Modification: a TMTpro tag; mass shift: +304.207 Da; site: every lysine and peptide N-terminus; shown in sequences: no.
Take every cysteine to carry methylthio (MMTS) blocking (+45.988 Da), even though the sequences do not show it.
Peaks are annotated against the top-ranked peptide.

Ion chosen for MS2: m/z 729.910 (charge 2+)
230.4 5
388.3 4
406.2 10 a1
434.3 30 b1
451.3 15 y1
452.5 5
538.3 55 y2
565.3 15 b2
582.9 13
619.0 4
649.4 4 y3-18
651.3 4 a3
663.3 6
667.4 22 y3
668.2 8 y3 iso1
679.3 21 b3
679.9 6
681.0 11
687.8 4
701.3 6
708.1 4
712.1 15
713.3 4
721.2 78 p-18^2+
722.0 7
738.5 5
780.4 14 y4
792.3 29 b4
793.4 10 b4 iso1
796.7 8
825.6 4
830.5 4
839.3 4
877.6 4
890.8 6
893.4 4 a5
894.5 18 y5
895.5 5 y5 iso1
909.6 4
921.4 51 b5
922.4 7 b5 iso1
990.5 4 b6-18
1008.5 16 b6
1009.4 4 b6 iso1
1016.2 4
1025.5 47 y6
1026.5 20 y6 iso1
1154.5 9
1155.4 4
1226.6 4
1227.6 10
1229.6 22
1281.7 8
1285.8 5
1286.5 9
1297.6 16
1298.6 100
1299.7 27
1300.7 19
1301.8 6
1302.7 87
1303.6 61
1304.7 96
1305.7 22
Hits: {"EMNLESK": 0.99}
Molecular formula: C50[13C]14H109N11[15N]4O20S
Theoretical neutral mass: 1457.8045 Da
Explained intensity: 43%
Precursor neutral mass: 1457.805 Da
Order not shown by the fragments: none

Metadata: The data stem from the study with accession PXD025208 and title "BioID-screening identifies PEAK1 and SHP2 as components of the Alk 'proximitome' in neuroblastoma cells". Source species: Homo sapiens. Experimental condition: strain: neuroblastoma cell line expressing inducible ALK-BirA*; material: cells; extract: streptavidin pull-down of biotinylated proteins. Proteolytic enzyme: trypsin. Setup: Orbitrap Fusion Lumos, CID. Fragments were measured at unit resolution, so match them within 0.5 m/z.